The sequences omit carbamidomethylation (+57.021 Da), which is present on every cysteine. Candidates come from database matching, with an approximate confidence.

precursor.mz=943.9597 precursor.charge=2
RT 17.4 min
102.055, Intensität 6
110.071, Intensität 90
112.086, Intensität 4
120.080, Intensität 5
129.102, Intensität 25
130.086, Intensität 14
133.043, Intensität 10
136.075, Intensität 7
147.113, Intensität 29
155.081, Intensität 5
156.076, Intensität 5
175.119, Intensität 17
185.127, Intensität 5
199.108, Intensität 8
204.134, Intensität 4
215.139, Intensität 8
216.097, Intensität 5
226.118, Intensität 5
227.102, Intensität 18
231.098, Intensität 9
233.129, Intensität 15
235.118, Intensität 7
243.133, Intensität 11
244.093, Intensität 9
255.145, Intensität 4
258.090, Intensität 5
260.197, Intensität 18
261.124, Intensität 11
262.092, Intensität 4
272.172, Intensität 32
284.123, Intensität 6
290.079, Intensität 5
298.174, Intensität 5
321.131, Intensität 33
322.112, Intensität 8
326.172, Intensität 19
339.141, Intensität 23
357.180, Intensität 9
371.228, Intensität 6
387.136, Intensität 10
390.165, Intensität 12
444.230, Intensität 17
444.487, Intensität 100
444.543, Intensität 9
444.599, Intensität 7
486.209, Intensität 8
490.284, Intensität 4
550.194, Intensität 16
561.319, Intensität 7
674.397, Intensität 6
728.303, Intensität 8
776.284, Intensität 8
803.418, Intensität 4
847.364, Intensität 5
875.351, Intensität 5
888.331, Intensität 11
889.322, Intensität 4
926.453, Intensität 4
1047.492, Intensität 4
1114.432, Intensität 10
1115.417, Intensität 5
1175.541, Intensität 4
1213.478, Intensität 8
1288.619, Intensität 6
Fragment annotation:
ion	m/z
y1	147.113
y2	260.197
y4	490.284
y5	561.319
y6	674.397
b3	339.141
b6	728.303
b7	888.331
b9	1114.432
b10	1213.478
y1-H2O	129.102
y1-NH3	130.086
y3-H2O	371.228
b3-H2O	321.131
b3-NH3	322.112
internal PEV	326.172
internal ECP	387.136
internal PYE	390.165
internal PYEC	550.194
imm(E)	102.055
imm(H)	110.071
imm(C(cam))	133.043
imm(Y)	136.075
Sequence: SNHPYECPEVIATEIK, confident, 99%
Modifications: only the fixed ones | Calculated monoisotopic mass: 1885.8880 Da | Intensity explained: 48% | Cleavages seen: 9 of 15 | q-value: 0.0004

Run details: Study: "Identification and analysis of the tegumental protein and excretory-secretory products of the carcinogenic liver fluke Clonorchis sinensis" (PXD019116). Organisms in this study: Rattus norvegicus and Clonorchis sinensis. Sample conditions: time: adult stage. The peptides come from proteins digested with trypsin. The spectra were recorded on LTQ Orbitrap Elite.